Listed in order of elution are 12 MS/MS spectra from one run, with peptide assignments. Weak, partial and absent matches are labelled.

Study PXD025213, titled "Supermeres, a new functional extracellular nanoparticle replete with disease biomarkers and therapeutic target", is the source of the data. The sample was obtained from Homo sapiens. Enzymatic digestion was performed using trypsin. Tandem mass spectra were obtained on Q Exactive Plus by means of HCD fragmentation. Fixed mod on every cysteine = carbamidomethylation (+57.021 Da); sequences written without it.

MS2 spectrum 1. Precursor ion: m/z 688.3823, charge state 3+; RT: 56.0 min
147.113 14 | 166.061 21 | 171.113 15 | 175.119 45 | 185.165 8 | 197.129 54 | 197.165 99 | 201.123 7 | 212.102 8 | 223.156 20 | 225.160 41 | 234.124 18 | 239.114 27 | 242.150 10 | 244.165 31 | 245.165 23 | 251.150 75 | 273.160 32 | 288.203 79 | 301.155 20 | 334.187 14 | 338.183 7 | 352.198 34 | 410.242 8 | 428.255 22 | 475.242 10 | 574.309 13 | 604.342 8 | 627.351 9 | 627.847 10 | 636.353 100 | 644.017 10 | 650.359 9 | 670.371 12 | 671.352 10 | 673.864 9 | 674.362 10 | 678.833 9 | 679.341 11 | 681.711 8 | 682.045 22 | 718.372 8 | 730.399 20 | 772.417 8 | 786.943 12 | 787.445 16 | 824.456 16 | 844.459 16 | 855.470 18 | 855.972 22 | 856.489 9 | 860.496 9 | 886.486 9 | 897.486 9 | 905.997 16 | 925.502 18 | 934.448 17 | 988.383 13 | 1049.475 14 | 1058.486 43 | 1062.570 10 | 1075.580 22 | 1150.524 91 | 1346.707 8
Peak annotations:
ion	m/z
y1 +R	175.119
y2 +Y	338.183
y3 +H	475.242
y4 +V	574.309
y6 +HL	824.456
y7 +T	925.502
y8 +H	1062.570
y11 +GNI	1346.707
y11²⁺	673.864
y12²⁺ +I	730.399
y13²⁺ +L	786.943
y14²⁺ +H	855.470
y15²⁺ +T	905.997
b2 +LH	251.150
b3 +T	352.198
b8	886.486
y5-NH3	670.371
y15-NH3²⁺	897.486
b3-H2O	334.187
a2	223.156
precursor-H2O³⁺	681.711
precursor-NH3³⁺	682.045
y11²⁺+i	674.362
y13²⁺+i	787.445
y14²⁺+i	855.972
Candidate: LHTHLIGNIHTHLVHYR selected as M+2
Assignment confidence: 0.99
Cleavages seen: 13 of 16; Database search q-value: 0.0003; Protein's organism: Homo sapiens

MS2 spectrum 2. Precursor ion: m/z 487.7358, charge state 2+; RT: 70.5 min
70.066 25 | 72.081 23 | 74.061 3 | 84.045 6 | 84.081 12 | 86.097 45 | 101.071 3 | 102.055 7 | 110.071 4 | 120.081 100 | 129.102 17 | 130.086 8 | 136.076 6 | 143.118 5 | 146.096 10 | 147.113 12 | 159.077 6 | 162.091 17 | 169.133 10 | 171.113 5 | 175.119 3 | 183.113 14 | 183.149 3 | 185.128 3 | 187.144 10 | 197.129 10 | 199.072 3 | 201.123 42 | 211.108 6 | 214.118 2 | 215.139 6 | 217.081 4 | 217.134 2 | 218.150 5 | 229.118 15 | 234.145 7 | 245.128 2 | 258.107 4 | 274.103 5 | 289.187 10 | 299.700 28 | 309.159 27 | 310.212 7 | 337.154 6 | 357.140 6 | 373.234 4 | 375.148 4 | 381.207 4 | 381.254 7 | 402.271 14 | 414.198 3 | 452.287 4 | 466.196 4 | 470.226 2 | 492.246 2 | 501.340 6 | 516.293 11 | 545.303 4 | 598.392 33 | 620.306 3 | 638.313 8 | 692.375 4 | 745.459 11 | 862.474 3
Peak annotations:
ion	m/z
y1 +K	147.113
y2 +S	234.145
y5 +EQF	638.313
b2 +[+26.0157]-FY	337.154
b3 +E	466.196
y1-H2O	129.102
y1-NH3	130.086
y4-NH3	492.246
y5-H2O	620.306
a1	146.096
a2	309.159
E-H2O immonium	84.045
K-NH3 immonium	84.081
Q immonium	101.071
E immonium	102.055
F immonium	120.081
Y immonium	136.076
Candidate: [+26.0157]-FYEQFSK
Assignment confidence: 0.70

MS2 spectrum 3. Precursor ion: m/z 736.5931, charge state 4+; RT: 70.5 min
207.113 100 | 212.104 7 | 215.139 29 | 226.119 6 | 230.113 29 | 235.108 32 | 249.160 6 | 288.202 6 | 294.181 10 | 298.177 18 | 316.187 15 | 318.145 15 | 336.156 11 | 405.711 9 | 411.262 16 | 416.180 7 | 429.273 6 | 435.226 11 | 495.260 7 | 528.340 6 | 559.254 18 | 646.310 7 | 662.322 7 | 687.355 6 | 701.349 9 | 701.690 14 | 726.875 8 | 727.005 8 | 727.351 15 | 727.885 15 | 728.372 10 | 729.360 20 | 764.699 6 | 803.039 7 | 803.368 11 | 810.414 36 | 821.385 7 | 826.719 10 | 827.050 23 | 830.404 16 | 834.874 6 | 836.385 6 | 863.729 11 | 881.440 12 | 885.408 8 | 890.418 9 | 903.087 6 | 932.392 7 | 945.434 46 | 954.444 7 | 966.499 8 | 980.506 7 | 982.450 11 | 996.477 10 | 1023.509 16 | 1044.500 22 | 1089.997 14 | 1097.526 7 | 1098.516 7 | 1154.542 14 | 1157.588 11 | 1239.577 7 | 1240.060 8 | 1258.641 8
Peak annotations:
ion	m/z
y2 +FK	294.181
y8	810.414
y8²⁺	405.711
y10 +GE	996.477
y11 +T	1097.526
y12 +G	1154.542
y13²⁺ +H	646.310
y17²⁺	885.408
y19²⁺ +GH	982.450
y21²⁺ +SQ	1089.997
y21³⁺	727.005
y22³⁺ +I	764.699
y23³⁺ +D	803.039
y24²⁺ +A	1239.577
y24³⁺	826.719
y26³⁺ +TQ	903.087
b2 +SF	235.108
b3 +T	336.156
y4-NH3	495.260
y18-NH3²⁺	945.434
b3-H2O	318.145
a2	207.113
PGG internal	212.104
TQ internal	230.113
TQAD internal	416.180
y23³⁺+i	803.368
y24³⁺+i	827.050
Candidate: SFTQADISQGHVEYSHGTGEPGGSFAFK selected as M+2
Assignment confidence: 0.90
Other contenders: SFTQ[+0.9840]ADISQGHVEYSHGTGEPGGSFAFK selected as M+1 (prob. 0.05)
Cleavages seen: 14 of 27; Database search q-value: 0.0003; Protein's organism: Homo sapiens

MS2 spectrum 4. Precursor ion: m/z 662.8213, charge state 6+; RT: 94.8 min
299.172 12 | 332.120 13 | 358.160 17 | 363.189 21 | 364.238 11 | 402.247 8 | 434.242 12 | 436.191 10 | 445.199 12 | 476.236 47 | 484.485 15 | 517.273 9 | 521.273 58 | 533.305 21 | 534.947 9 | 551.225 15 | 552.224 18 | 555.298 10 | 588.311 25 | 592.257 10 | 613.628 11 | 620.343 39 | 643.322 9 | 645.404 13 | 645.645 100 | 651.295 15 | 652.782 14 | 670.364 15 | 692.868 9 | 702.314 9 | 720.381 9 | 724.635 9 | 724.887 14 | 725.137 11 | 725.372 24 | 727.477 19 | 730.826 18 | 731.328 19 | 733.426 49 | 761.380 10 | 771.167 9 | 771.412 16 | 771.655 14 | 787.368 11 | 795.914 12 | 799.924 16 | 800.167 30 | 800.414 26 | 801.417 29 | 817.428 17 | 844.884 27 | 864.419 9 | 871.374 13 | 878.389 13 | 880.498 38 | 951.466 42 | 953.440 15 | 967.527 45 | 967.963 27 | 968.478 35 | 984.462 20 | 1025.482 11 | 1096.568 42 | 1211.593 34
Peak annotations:
ion	m/z
y3 +NLR	402.247
y4 +D	517.273
y5 +A	588.311
y6 +H	725.372
y6²⁺	363.189
y8 +PE	951.466
y8²⁺	476.236
y17²⁺	967.963
y17³⁺	645.645
y20³⁺ +FSL	761.380
b12²⁺	652.782
b13²⁺ +V	702.314
b14²⁺ +G	730.826
b15²⁺ +L	787.368
b16²⁺ +D	844.884
PGMEH internal	552.224
PGMEHV internal	651.295
b14²⁺+i	731.328
Candidate: THSDSKPYGPM[+15.9949]SVGLDFSLPGMEHVYGIPEHADNLR selected as M+2
Assignment confidence: 0.90
Cleavages seen: 11 of 35; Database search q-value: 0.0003; Protein's organism: Homo sapiens

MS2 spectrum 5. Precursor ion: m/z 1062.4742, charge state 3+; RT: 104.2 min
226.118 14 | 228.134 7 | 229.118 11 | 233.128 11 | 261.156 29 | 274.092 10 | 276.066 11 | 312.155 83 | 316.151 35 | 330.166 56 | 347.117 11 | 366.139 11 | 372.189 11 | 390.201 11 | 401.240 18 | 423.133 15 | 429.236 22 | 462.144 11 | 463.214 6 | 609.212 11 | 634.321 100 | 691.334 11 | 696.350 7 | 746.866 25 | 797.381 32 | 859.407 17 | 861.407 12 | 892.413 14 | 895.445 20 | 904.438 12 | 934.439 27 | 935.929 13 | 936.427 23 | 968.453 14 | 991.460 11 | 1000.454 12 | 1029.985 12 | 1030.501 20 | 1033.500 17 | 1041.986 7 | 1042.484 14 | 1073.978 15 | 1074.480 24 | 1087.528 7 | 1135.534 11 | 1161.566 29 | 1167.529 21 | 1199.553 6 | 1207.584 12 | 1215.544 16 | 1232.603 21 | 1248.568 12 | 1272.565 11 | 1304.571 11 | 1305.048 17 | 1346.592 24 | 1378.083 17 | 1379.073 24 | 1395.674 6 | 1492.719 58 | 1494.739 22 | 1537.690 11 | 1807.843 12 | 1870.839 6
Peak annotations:
ion	m/z
y2 +NK	261.156
y3 +E	390.201
y5 +PF	634.321
y6 +Y	797.381
y7 +H	934.439
y8 +V	1033.500
y9 +Q	1161.566
y10 +A	1232.603
y11 +Y	1395.674
y12 +P	1492.719
y12²⁺	746.866
y15²⁺ +GSM[+15.9949]	892.413
y16 +S	1870.839
y16²⁺	935.929
y17²⁺ +E	1000.454
y18²⁺ +F	1073.978
y21²⁺ +DCW	1304.571
y22²⁺ +F	1378.083
b3 +ISE	330.166
b4 +V	429.236
b6 +FD	691.334
y3-H2O	372.189
y17-CH4SO²⁺	968.453
y18-CH4SO²⁺	1041.986
b3-H2O	312.155
a4	401.240
QV internal	228.134
EV internal	229.118
DC internal	276.066
SEV internal	316.151
CW internal	347.117
FDC internal	423.133
DCW internal	462.144
FDCW internal	609.212
PYAQVH internal	696.350
y16²⁺+i	936.427
y18-CH4SO²⁺+i	1042.484
y18²⁺+i	1074.480
Candidate: ISEVFDCWFESGSM[+15.9949]PYAQVHYPFENK selected as M+2
Assignment confidence: 0.99
Cleavages seen: 18 of 25; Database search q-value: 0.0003; Protein's organism: Homo sapiens

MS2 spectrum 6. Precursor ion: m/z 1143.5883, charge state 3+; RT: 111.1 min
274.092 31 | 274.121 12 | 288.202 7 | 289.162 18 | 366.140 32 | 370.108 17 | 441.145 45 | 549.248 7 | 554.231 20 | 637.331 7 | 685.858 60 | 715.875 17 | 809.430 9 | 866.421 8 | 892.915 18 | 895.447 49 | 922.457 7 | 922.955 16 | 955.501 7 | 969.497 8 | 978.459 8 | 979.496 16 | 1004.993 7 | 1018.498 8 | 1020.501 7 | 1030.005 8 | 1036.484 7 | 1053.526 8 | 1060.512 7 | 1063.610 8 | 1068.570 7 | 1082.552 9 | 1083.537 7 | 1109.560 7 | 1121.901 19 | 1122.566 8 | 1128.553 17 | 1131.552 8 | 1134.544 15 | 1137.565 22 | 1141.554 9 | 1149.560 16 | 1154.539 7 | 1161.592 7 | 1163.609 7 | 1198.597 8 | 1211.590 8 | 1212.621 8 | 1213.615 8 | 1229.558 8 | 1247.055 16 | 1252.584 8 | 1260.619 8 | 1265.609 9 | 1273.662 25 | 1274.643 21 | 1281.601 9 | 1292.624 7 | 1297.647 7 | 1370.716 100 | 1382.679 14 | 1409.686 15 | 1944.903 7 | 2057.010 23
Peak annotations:
ion	m/z
y2 +NR	289.162
y8	978.459
y11 +PVV	1273.662
y11²⁺	637.331
y12 +P	1370.716
y12²⁺	685.858
y22²⁺	1211.590
b2 +LC	274.121
b4 +FQ	549.248
b18	2057.010
y9-NH3	1060.512
b18-NH3²⁺	1020.501
Candidate: LCFQVFLPDEHGNLTTALPPVVSNPIYDNR selected as M+2
Assignment confidence: 0.40
Other contenders: LCFQVFLPDEHGN[+0.9840]LTTALPPVVSNPIYDNR selected as M+1 (prob. 0.20)

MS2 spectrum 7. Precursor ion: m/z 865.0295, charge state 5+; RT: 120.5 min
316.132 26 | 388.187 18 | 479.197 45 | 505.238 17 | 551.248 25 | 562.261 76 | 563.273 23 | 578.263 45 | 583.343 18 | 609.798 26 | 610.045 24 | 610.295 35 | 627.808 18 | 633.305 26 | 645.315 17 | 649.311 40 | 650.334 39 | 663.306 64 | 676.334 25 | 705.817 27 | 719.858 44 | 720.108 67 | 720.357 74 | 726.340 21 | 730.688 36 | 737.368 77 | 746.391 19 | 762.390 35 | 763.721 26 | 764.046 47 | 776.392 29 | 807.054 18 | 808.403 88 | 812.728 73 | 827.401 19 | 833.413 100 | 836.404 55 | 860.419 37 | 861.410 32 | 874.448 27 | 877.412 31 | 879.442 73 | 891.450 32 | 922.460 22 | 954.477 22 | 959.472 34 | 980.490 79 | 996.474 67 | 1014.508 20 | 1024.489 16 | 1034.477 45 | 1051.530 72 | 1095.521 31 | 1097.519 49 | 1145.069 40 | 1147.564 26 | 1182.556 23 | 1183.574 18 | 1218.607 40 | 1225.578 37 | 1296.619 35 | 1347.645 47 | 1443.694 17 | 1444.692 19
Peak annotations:
ion	m/z
y4	505.238
y5 +G	562.261
y6 +T	663.306
y7 +L	776.392
y8 +G	833.413
y9 +Y	996.474
y10 +T	1097.519
y11 +Q	1225.578
y12 +A	1296.619
y13 +F	1443.694
b4	551.248
b12²⁺	726.340
b17³⁺	676.334
b18²⁺ +Y	1095.521
b18³⁺	730.688
b19²⁺ +V	1145.069
b19³⁺	763.721
b20²⁺ +M[+15.9949]	1218.607
b20³⁺	812.728
b21³⁺ +A	836.404
b25³⁺	959.472
y15-NH3²⁺	827.401
y13+i	1444.692
Candidate: RCPHPLTFDVNNPLHLDYVM[+15.9949]AAANLFAQTYGLTGSQDR selected as M+2
Assignment confidence: 0.75
Other contenders: RCPHPLTFDVNNPLHLDYVM[+15.9949]AAAN[+0.9840]LFAQTYGLTGSQDR selected as M+1 (prob. 0.10)
Protein's organism: Homo sapiens

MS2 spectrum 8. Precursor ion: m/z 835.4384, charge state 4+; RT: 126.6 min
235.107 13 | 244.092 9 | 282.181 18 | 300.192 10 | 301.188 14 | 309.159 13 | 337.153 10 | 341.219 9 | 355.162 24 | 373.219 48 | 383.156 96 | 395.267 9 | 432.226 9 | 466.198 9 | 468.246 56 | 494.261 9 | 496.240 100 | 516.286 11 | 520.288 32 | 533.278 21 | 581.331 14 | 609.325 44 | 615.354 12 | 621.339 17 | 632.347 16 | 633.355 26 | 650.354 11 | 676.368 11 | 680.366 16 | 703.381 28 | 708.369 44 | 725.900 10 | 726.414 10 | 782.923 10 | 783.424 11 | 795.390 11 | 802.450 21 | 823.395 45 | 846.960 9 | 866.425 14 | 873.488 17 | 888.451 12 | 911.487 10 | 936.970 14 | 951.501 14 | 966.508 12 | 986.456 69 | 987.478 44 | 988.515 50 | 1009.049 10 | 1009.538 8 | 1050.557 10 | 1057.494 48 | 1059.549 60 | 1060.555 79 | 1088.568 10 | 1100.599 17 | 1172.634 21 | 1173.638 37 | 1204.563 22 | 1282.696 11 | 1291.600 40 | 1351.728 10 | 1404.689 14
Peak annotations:
ion	m/z
y8	951.501
y9 +V	1050.557
y12 +STL	1351.728
y12²⁺	676.368
y13²⁺ +V	725.900
y15²⁺ +EL	846.960
y17³⁺ +QQ	650.354
b4	341.219
y6-H2O	703.381
y17-NH3²⁺	966.508
Candidate: GLGLVYELGNEQDQQELVSTLVETLM[+15.9949]TGKR selected as M+2
Assignment confidence: 0.45
Other contenders: GLGLVYELGN[+0.9840]EQDQQELVSTLVETLM[+15.9949]TGKR selected as M+1 (prob. 0.05); GLGLVYELGNEQDQQ[+0.9840]ELVSTLVETLM[+15.9949]TGKR selected as M+1 (prob. 0.05)

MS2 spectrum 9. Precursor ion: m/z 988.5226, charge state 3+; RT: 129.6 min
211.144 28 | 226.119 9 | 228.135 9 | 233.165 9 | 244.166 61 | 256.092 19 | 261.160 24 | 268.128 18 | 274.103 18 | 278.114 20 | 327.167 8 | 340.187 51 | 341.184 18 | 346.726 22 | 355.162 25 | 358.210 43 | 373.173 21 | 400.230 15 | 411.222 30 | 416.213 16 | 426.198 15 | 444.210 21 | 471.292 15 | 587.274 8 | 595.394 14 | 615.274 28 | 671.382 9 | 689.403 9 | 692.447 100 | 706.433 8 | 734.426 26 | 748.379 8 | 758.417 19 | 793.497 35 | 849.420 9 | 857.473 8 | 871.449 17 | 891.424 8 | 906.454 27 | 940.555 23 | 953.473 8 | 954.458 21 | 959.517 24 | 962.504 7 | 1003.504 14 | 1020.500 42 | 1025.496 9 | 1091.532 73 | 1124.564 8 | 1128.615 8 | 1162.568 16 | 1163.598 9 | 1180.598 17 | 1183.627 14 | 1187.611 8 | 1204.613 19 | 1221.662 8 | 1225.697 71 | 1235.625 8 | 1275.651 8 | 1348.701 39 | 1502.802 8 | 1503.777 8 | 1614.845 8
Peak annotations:
ion	m/z
y2 +PK	244.166
y3 +N	358.210
y4 +L	471.292
y6 +AF	689.403
y7 +C	849.420
y8 +G	906.454
y9 +N	1020.500
y10 +A	1091.532
y11 +I	1204.613
y12 +A	1275.651
y15 +PLE	1614.845
b2 +LF	261.160
b7	734.426
b11	1180.598
b13 +PA	1348.701
y3-NH3	341.184
y11-NH3	1187.611
a2	233.165
a7	706.433
GPA internal	226.119
GLG internal	228.135
PLE internal	340.187
EGPA internal	355.162
APLE internal	411.222
PYEGPA internal	615.274
Candidate: LFVGLGFPYEGPAPLEAIANGCAFLNPK selected as M+1
Assignment confidence: 0.99
Cleavages seen: 14 of 27; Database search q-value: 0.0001; Protein's organism: Homo sapiens

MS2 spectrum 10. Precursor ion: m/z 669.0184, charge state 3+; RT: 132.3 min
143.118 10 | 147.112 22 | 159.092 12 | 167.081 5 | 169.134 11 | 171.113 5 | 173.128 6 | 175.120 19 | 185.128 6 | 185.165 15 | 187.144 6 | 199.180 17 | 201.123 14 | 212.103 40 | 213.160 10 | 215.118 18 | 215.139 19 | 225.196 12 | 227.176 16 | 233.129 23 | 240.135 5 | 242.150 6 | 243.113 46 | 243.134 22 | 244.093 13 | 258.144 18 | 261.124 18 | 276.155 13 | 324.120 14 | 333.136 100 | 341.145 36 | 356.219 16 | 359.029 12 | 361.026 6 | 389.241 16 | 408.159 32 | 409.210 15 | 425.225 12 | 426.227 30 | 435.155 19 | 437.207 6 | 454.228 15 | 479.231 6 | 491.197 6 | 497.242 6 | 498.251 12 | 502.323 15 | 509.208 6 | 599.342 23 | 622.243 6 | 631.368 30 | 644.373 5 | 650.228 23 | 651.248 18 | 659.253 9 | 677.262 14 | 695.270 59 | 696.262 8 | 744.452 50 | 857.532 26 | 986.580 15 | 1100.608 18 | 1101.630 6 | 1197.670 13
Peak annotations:
ion	m/z
y1 +K	147.112
y2 +E	276.155
y3 +L	389.241
y4 +L	502.323
y5 +E	631.368
y6 +I	744.452
y7 +L	857.532
y8 +E	986.580
y9 +N	1100.608
y10 +P	1197.670
y10²⁺	599.342
b2 +[+42.0106]-AF	261.124
b3 +M[+15.9949]	408.159
b4 +T	509.208
b6 +AD	695.270
y2-H2O	258.144
b2-H2O	243.113
b4-H2O	491.197
b6-H2O	677.262
a2	233.129
LI-CO internal	199.180
PN internal	212.103
EL-CO internal	215.139
LI internal	227.176
EL internal	243.134
NE internal	244.093
PNE internal	341.145
ELI internal	356.219
M[+15.9949]TAD internal	435.155
LPNE internal	454.228
Candidate: [+42.0106]-AFM[+15.9949]TADLPNELIELLEK
Assignment confidence: 0.90
Error: +10.4 ppm; Cleavages seen: 14 of 16; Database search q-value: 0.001

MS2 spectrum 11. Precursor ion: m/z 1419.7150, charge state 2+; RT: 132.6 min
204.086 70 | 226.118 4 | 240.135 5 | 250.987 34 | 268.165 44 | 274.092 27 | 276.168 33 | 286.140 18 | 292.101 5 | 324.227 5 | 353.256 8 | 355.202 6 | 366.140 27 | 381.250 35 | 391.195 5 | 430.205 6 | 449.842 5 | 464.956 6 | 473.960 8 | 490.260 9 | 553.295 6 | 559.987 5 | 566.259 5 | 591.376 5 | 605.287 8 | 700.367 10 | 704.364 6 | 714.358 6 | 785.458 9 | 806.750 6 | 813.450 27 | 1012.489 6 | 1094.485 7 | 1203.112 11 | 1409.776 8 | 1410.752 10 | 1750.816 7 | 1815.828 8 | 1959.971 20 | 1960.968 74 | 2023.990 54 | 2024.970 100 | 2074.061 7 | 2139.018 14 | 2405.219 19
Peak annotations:
ion	m/z
y2 +TR	276.168
y3 +D	391.195
y4 +V	490.260
y5 +D	605.287
y6 +V	704.364
y9 +NM[+15.9949]E	1094.485
y17	2023.990
y17²⁺	1012.489
b3 +EGV	286.140
b7	700.367
b8 +I	813.450
y17-CH4SO	1959.971
a8	785.458
PGL internal	268.165
LIP internal	324.227
PGLI internal	381.250
y17-CH4SO+i	1960.968
Candidate: EGVFPGLIPILNSYLENM[+15.9949]EVDVDTR selected as M+2
Assignment confidence: 0.55
Other contenders: EGVFPGLIPILN[+0.9840]SYLENM[+15.9949]EVDVDTR selected as M+1 (prob. 0.30)
Protein's organism: Homo sapiens

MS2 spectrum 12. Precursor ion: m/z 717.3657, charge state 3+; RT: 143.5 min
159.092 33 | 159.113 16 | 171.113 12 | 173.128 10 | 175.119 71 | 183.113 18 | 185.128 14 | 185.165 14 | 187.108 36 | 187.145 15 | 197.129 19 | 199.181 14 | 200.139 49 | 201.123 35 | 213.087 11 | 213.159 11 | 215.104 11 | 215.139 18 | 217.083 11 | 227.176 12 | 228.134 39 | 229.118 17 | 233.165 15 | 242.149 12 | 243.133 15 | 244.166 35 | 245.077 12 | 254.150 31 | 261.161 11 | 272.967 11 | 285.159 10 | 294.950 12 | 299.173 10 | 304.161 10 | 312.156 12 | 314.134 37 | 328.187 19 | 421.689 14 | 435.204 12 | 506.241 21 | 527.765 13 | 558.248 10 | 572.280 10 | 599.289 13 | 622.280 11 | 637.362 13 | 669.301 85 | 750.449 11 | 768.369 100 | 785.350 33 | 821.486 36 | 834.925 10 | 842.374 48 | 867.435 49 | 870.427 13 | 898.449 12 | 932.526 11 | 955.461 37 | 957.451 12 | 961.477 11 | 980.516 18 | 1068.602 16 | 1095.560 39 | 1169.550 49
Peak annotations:
ion	m/z
y1 +R	175.119
y2 +E	304.161
y3 +M	435.204
y4 +A	506.241
y5 +Y	669.301
y6 +V	768.369
y7 +V	867.435
y8 +L	980.516
y9 +D	1095.560
b5	599.289
b7 +DQ	842.374
b8 +L	955.461
b10 +VD	1169.550
LVD internal	328.187
Candidate: CPVLEDQLVDLVVYAMER selected as M+1
Assignment confidence: 0.99
Cleavages seen: 12 of 17; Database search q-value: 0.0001; Protein's organism: Homo sapiens